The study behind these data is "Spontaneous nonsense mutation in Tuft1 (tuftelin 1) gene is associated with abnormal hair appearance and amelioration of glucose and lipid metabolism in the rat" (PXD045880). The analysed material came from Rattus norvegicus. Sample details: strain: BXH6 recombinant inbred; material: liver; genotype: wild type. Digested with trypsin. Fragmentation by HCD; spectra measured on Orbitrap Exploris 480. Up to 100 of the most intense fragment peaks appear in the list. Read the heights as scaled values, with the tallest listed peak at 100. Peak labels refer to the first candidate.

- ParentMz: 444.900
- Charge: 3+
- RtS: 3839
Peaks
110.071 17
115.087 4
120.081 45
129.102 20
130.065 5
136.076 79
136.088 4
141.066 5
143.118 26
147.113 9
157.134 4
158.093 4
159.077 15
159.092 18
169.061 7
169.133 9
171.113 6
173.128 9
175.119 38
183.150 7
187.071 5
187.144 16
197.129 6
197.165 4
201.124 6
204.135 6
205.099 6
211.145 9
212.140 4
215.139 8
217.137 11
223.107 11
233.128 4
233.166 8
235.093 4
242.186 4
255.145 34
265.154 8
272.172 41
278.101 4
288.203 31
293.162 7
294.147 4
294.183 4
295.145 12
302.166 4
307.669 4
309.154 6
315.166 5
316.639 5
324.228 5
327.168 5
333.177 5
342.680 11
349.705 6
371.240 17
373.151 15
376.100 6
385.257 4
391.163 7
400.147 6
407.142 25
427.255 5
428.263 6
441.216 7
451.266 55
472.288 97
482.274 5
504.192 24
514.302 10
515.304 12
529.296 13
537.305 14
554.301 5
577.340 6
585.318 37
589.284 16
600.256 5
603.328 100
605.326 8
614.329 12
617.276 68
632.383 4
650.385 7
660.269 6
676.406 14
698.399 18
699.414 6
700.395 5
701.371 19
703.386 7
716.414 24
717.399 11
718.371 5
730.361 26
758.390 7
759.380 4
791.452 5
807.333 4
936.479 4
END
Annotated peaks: 175.119 is y1+ +R, 272.172 is y2+ +P, 371.240 is y3+ +V, 472.288 is y4+ +T, 603.328 is y5+ +M, 302.166 is y5++, 716.414 is y6+ +I, 278.101 is b2+ +KC[Methylthio], 407.142 is b3+ +E, 504.192 is b4+ +P, 617.276 is b5+ +I, 730.361 is b6+ +I, 158.093 is y1-NH3+, 255.145 is y2-NH3+, 585.318 is y5-H2O+, 293.162 is y5-H2O++, 698.399 is y6-H2O+, 349.705 is y6-H2O++, 600.256 is b5-NH3+, 589.284 is a5+, 169.133 is int VP-CO, 173.128 is int TV-CO, 183.150 is int PI-CO, 197.129 is int VP, 201.124 is int TV, 211.145 is int PI, 324.228 is int PII, 376.100 is int C[Methylthio]EP
Best hit: KC[Methylthio]EPIIMTVPR
Confidence: secure, 99%
Monoisotopic mass: 1331.6764 Da
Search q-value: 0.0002
From protein: Coronin (Coro1c, A6J220)
Position in protein: 342-352
Protein's organism: Rattus norvegicus
Observed mass: 1331.678 Da
Stretches of unproven order: K1-C2
Likely also present: LC[Methylthio]HPYFPVEGK (3+, m/z 445.88): 147.113 is y1+, 204.135 is y2+, 333.177 is y3+, 400.147 is b3+, 529.296 is y5+, 807.333 is b6+, 936.479 is y8+